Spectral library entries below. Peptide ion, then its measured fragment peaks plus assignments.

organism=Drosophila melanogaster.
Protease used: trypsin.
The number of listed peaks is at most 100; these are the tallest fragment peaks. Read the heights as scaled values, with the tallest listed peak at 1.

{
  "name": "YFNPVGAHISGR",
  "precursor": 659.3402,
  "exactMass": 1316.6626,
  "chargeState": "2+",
  "peak_list": [[110.0712, 0.175, "immonium H"], [120.0809, 0.140, "immonium F"], [129.0663, 0.045, "GA internal"], [129.1024, 0.242], [130.0864, 0.098], [131.1180, 0.045], [136.0758, 0.421, "immonium Y"], [147.1131, 0.234], [169.1345, 0.083, "PV-CO internal"], [171.0765, 0.039], [175.1198, 0.059, "y1"], [175.2568, 0.032], [183.1133, 0.091, "IS-H2O internal"], [186.8154, 0.037], [188.1036, 0.081], [197.1282, 0.088, "PV internal"], [198.0876, 0.088], [201.1240, 0.045, "IS internal"], [211.1082, 0.112], [212.1042, 0.038, "NP internal"], [216.0986, 0.133], [216.7607, 0.039], [218.1502, 0.222], [227.1035, 0.112], [236.7267, 0.035], [240.0992, 0.050], [251.1519, 0.079, "HI internal"], [252.4360, 0.038], [262.1195, 0.053, "FN internal"], [277.1192, 0.046], [283.1450, 0.587, "a2"], [283.1793, 0.053], [294.1461, 0.052], [298.0948, 0.046], [299.1035, 0.054], [311.1400, 0.203, "b2"], [311.1727, 0.109, "NPV internal"], [319.1733, 0.069, "y3"], [339.1674, 0.435], [349.1911, 0.071, "y7++"], [379.2082, 0.048, "GAHI internal"], [393.1393, 0.049], [398.7264, 0.051, "y8++"], [425.1843, 0.105, "b3"], [432.2585, 0.070, "y4"], [436.7179, 0.042], [447.2538, 0.348, "y9++"], [466.2407, 0.055], [487.2468, 0.067], [493.7444, 0.045], [494.2494, 0.051], [494.7486, 0.091], [495.2668, 0.051, "y10-H2O++"], [504.2731, 0.090, "y10++"], [540.3179, 0.065], [544.2628, 0.048], [551.2938, 0.037], [558.3279, 0.230], [562.8403, 0.060], [565.3105, 0.050], [569.3154, 0.125, "y5"], [591.3490, 0.094], [627.2777, 0.066], [634.8622, 0.079], [640.3585, 0.070, "y6"], [650.3304, 0.075, "parent-H2O++"], [686.4207, 0.130], [689.8962, 0.047], [690.3879, 0.155], [697.3766, 0.584, "y7"], [785.4915, 0.102], [796.4461, 0.132, "y8"], [806.4262, 0.093], [850.4370, 0.056], [851.4346, 0.163], [876.4725, 0.060, "y9-NH3"], [893.4980, 1.000, "y9"], [967.4235, 0.055], [968.4293, 0.191], [986.4641, 0.074], [987.4872, 0.047], [988.4987, 0.154], [989.4887, 0.063], [990.5047, 0.055], [1007.5392, 0.291, "y10"], [1018.4816, 0.046], [1101.5988, 0.051], [1165.5724, 0.065], [1268.7244, 0.068]]
}
Conf.: almost certain, 99%